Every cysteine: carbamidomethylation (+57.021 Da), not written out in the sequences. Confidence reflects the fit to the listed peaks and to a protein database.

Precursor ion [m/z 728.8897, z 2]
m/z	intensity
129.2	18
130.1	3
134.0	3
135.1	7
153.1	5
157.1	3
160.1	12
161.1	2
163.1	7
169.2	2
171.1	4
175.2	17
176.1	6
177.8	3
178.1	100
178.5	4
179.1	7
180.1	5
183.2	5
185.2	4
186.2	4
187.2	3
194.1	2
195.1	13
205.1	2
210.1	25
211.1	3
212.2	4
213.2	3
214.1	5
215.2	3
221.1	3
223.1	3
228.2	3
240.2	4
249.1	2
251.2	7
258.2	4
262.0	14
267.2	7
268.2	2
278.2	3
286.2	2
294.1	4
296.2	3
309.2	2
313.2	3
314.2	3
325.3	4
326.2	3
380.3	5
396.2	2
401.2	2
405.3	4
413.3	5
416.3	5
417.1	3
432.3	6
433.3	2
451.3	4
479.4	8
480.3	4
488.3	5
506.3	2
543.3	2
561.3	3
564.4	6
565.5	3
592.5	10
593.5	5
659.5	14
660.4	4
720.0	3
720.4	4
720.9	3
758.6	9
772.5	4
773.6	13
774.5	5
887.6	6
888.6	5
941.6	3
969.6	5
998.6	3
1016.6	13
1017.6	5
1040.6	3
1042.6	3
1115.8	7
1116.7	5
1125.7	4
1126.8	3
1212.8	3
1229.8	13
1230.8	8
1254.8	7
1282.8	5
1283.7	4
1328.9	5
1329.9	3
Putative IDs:
* KVNVEEVGGEALGR | 0.99
Mods: none
Elemental formula: C61H105N19O22
Precursor error: -2.3 ppm
Bonds covered: 9 of 13
Termini: one end was not made by the enzyme
Order not fixed by the main ion series: G8-E10, A11-G13
Assigned peaks:
175.2	y1
228.2	b2
325.3	b3-NH3
416.3	y4
659.5	y7
660.4	y7 M+1
758.6	y8
887.6	y9
998.6	y10-H2O
1016.6	y10
1017.6	y10 M+1
1115.8	y11
1116.7	y11 M+1
1229.8	y12
1230.8	y12 M+1
1282.8	b13
1283.7	b13 M+1
1328.9	y13
1329.9	y13 M+1

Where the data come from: Proteins were cut into peptides with trypsin. Fragmentation was carried out by HCD. The fragment scans are low resolution (about ±0.5 m/z).